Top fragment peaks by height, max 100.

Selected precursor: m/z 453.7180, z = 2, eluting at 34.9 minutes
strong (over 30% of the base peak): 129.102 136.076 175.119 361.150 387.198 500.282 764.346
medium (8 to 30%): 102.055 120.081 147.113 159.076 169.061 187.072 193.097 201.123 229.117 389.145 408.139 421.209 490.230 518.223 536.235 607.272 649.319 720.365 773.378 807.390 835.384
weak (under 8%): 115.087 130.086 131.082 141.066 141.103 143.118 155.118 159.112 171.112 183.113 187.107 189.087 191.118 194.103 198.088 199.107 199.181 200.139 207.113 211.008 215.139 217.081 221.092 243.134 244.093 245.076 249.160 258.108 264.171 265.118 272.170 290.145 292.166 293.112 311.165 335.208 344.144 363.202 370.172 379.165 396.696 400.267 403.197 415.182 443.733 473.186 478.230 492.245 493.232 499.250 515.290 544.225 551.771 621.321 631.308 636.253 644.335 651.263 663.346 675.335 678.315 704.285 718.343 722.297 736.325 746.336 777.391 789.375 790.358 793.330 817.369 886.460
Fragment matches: {"a(1)": 102.055, "immonium Y": 136.076, "a(2)": 159.076, "b(2)-H2O": 169.061, "y(1)": 175.119, "b(2)": 187.072, "b(3)": 244.093, "y(2)": 290.145, "y(3)-NH3": 370.172, "y(3)": 387.198, "b(4)-H2O": 389.145, "y(4)": 500.282, "y(5)": 663.346, "y(6)": 720.365, "y(7)": 777.391}
Candidates, best first: {"EGGYLPDR": "99%"}
Chemical formula: C39H59N11O14
Monoisotopic mass: 905.4243 Da
Intensity explained: 35%
Bond coverage: 7 of 7
Measured neutral mass: 905.421 Da
Order not shown by the fragments: none

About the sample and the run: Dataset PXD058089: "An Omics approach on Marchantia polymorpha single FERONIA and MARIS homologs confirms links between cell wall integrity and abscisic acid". The sample was prepared from Marchantia polymorpha. Recorded for this sample: run type: fraction series; material: thallus with rhizoids; pooled conditions: Tak-1, Tak-2, Mpfer-1, Mpmri-1; extract: strong cation exchange fractionation; fraction: SCX fraction 6. The protease used was trypsin. Instrument: Q Exactive Plus, HCD.